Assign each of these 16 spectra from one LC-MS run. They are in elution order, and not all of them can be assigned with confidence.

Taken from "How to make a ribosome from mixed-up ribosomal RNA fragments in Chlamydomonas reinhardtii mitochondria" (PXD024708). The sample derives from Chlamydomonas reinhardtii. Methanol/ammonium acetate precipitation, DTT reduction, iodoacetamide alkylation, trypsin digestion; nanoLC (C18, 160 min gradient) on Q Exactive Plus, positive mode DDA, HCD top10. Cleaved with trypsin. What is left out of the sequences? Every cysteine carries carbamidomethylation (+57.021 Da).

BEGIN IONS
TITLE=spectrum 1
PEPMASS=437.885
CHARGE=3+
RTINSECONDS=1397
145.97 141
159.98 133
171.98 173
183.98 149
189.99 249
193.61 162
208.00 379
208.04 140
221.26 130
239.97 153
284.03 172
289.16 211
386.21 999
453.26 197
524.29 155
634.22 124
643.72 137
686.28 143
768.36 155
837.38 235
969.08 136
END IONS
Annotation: 289.16 -> y3 +GGR, 386.21 -> y4 +P, 193.61 -> y4++, 453.26 -> b4, 524.29 -> b5 +A, 768.36 -> b7 +ED, 837.38 -> b8-H2O
Proposed peptide: RPQAAEDSAPGGR [0.90]
Calculated monoisotopic mass: 1310.6327 Da
Intensity explained: 47%
Bonds covered: 5 of 12

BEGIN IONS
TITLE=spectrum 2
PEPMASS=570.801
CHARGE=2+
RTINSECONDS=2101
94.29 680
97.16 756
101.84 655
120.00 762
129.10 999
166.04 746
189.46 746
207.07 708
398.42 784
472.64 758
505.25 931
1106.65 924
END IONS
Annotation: 505.25 -> y4
Proposed peptide: KALAHDGLCR [0.60]

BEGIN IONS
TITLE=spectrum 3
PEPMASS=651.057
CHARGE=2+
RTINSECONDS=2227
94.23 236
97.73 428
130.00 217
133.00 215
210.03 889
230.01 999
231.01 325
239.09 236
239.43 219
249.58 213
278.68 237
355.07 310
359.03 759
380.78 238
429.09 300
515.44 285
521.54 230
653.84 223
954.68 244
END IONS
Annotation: none
Proposed peptide: no peptide assigned

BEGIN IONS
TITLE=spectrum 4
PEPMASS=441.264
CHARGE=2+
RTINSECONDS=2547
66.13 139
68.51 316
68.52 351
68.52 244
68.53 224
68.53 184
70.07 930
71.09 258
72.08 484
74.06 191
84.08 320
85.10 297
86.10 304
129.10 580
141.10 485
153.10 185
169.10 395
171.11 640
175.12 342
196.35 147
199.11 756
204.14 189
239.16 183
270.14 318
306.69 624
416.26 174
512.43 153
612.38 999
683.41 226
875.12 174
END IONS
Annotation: 175.12 -> y1 +R, 416.26 -> y3 +LQ, 612.38 -> y5 +PV, 306.69 -> y5++, 683.41 -> y6 +A, 199.11 -> b2 +TP, 270.14 -> b3 +A, 74.06 -> a1, 171.11 -> a2, 141.10 -> int PA-CO, 169.10 -> int PA, 70.07 -> Imm-P, 72.08 -> Imm-V, 86.10 -> Imm-L/I
Proposed peptide: TPAPVLQR [0.55]

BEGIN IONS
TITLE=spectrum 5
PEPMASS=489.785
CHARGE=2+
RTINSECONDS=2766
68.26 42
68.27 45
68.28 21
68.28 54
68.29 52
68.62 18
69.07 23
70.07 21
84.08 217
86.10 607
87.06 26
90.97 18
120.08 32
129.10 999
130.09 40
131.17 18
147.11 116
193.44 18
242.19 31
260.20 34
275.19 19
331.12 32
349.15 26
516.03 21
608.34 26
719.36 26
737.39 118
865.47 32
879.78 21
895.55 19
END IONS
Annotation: 147.11 -> y1 +K, 260.20 -> y2 +L, 608.34 -> y5 +SNF, 737.39 -> y6 +E, 865.47 -> y7 +K, 242.19 -> b2 +IK, 719.36 -> b6, 129.10 -> y1-H2O, 130.09 -> y1-NH3, 331.12 -> int ESN, 349.15 -> int SNF, 84.08 -> Imm-K-NH3, 86.10 -> Imm-L/I, 87.06 -> Imm-N, 120.08 -> Imm-F
Proposed peptide: IKESNFLK [0.90]
Calculated monoisotopic mass: 977.5546 Da
Intensity explained: 85%
Bonds covered: 5 of 7

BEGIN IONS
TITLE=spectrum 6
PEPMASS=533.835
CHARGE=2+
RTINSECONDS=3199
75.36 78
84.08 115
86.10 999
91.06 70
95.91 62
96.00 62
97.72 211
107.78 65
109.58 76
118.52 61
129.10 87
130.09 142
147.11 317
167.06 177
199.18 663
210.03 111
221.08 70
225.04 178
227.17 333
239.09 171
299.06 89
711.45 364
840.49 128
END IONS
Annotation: 147.11 -> y1 +K, 711.45 -> y6, 840.49 -> y7 +E, 227.17 -> b2 +LL, 129.10 -> y1-H2O, 130.09 -> y1-NH3, 199.18 -> a2, 84.08 -> Imm-K-NH3, 86.10 -> Imm-L/I
Proposed peptide: LLEPRPTIK [0.75]

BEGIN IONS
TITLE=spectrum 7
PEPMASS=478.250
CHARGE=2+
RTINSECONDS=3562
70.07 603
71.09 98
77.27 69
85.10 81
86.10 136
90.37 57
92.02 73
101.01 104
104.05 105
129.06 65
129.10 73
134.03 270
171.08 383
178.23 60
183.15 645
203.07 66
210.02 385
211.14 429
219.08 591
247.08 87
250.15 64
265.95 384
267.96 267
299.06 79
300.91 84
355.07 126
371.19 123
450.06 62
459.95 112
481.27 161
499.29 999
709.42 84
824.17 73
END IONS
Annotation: none
Proposed peptide: unknown

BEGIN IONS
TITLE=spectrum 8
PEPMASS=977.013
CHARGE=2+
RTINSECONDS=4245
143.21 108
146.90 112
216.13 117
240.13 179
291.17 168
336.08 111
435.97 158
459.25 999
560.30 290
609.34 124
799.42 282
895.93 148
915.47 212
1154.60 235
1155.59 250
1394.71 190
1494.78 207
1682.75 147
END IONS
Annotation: 291.17 -> y3 +GSK, 459.25 -> y5 +PA, 560.30 -> y6 +T, 799.42 -> y9 +PAA, 915.47 -> b9, 1154.60 -> b12 +PAA, 1494.78 -> b16, 216.13 -> y2-H2O, 240.13 -> int APA, 1155.59 -> b12 isotope
Proposed peptide: DAAYRGPLAPAAPAATPAGSK [0.90]
Calculated monoisotopic mass: 1952.0116 Da
Intensity explained: 73%
Bonds covered: 5 of 20

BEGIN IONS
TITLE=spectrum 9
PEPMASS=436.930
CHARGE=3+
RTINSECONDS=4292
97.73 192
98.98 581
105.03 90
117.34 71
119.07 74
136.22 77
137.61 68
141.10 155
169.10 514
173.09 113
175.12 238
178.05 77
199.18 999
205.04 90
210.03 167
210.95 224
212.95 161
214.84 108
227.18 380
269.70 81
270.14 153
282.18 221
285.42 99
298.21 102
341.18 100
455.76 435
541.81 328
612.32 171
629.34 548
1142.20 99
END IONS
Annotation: 175.12 -> y1 +R, 629.34 -> y6, 455.76 -> y9++ +PAL, 541.81 -> y11++ +AT, 227.18 -> b2 +LL, 298.21 -> b3 +A, 612.32 -> y6-NH3, 199.18 -> a2, 141.10 -> int PA-CO, 169.10 -> int PA, 173.09 -> int AT, 270.14 -> int ATP, 282.18 -> int PAL, 341.18 -> int ATPA
Proposed peptide: LLATPALPGSGRR [0.90]
Calculated monoisotopic mass: 1307.7674 Da
Intensity explained: 66%
Bonds covered: 5 of 12

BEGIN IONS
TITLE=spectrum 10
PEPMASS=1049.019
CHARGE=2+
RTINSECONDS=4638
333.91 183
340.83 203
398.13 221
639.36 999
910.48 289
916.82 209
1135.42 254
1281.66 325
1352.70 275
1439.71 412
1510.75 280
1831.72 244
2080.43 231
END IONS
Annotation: 639.36 -> y7, 910.48 -> y10 +AAE, 1281.66 -> y15, 1352.70 -> y16 +A
Proposed peptide: ATGTGGAAASASAAAAAAEPPGGGVR [0.60]

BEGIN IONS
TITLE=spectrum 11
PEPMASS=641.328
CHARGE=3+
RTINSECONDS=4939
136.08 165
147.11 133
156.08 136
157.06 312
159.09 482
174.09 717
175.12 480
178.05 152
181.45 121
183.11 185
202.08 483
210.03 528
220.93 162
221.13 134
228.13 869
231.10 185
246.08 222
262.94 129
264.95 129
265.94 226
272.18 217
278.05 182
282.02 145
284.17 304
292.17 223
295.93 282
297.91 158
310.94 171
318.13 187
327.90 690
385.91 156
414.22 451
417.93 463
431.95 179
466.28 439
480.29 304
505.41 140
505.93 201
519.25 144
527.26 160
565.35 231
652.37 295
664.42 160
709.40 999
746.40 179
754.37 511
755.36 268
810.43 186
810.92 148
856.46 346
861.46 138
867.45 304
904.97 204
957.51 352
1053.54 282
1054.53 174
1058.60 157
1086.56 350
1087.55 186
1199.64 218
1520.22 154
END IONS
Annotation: 175.12 -> y1 +R, 466.28 -> y3 +YK, 565.35 -> y4 +V, 652.37 -> y5 +S, 709.40 -> y6 +G, 856.46 -> y7 +F, 957.51 -> y8 +T, 1086.56 -> y9 +E, 1199.64 -> y10 +L, 810.43 -> y13++ +EYK, 202.08 -> b2 +NS, 174.09 -> a2, 318.13 -> int STE, 136.08 -> Imm-Y
Proposed peptide: NSTEYKLETFGSVYKR [0.99]
Calculated monoisotopic mass: 1920.9581 Da
Intensity explained: 32%
Bonds covered: 11 of 15
Probably mixed in: INWLCNPVHK, charge 2, m/z 640.83; its peaks: 147.11 -> y1, 228.13 -> b2, 284.17 -> y2, 414.22 -> b3, 480.29 -> y4, 754.37 -> y6, 867.45 -> y7

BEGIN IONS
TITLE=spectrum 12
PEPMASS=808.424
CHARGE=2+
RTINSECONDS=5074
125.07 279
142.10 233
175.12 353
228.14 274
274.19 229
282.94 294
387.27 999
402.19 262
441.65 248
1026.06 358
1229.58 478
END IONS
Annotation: 175.12 -> y1 +R, 274.19 -> y2 +V, 387.27 -> y3 +I, 228.14 -> b2 +AR, 1229.58 -> b12
Proposed peptide: ARDESQASVIGDIVR [0.90]
Calculated monoisotopic mass: 1614.8325 Da
Intensity explained: 58%
Bonds covered: 4 of 14

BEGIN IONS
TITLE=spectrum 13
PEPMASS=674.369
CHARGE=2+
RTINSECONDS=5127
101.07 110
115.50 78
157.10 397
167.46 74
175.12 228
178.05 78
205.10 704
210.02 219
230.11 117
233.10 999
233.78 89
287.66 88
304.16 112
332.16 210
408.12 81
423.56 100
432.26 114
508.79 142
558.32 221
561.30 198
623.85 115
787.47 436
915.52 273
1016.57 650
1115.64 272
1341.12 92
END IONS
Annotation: 175.12 -> y1 +R, 304.16 -> y2 +E, 432.26 -> y3 +K, 561.30 -> y4 +E, 787.47 -> y6 +LL, 915.52 -> y7 +Q, 1016.57 -> y8 +T, 508.79 -> y8++, 1115.64 -> y9 +V, 558.32 -> y9++, 623.85 -> y10++ +M, 233.10 -> b2 +TM, 332.16 -> b3 +V, 205.10 -> a2, 230.11 -> int TQ, 101.07 -> Imm-Q
Proposed peptide: TMVTQLLEKER [0.99]
Calculated monoisotopic mass: 1346.7228 Da
Intensity explained: 79%
Bonds covered: 9 of 10

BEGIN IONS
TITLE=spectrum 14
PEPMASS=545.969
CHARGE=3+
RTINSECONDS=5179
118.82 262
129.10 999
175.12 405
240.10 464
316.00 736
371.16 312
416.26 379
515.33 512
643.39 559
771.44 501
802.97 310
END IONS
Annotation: 175.12 -> y1 +R, 416.26 -> y3 +LQ, 515.33 -> y4 +V, 643.39 -> y5 +Q, 771.44 -> y6 +Q, 371.16 -> b3 +QQN, 240.10 -> b2-NH3
Proposed peptide: QQNPQLGVQQVLQR [0.90]
Calculated monoisotopic mass: 1634.8853 Da
Intensity explained: 58%
Bonds covered: 6 of 13

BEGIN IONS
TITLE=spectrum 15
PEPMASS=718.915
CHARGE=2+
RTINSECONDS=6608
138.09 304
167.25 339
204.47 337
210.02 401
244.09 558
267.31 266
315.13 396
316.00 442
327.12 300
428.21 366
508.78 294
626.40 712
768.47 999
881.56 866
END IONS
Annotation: 626.40 -> y6, 768.47 -> y8 +AA, 881.56 -> y9 +L, 244.09 -> b3 +GDA, 315.13 -> b4 +A, 428.21 -> b5 +L
Proposed peptide: GDAALQLAAPALAVR [0.90]
Calculated monoisotopic mass: 1435.8147 Da
Intensity explained: 59%
Bonds covered: 6 of 14

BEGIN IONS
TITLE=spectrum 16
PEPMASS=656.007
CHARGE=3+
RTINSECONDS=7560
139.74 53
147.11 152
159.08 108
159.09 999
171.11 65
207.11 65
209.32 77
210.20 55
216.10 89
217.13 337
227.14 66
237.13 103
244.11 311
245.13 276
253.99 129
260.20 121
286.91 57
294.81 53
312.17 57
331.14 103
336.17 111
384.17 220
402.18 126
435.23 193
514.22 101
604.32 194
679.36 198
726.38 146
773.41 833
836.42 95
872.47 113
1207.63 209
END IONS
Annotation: 147.11 -> y1 +K, 260.20 -> y2 +L, 773.41 -> y7, 872.47 -> y8 +V, 1207.63 -> y11 +PTH, 604.32 -> y11++, 726.38 -> y13++ +PF, 159.08 -> b2 +AS, 402.18 -> b4 +WG, 384.17 -> b4-H2O, 171.11 -> int GL, 217.13 -> int PF-CO, 237.13 -> int HV, 244.11 -> int WG, 245.13 -> int PF, 331.14 -> int SWG, 336.17 -> int PTH, 435.23 -> int PTHV, 514.22 -> int PSAEE, 679.36 -> int PFPTHV, 159.09 -> Imm-W
Proposed peptide: ASWGLPFPTHVPSAEELK [0.90]
Calculated monoisotopic mass: 1964.9996 Da
Intensity explained: 86%
Bonds covered: 8 of 17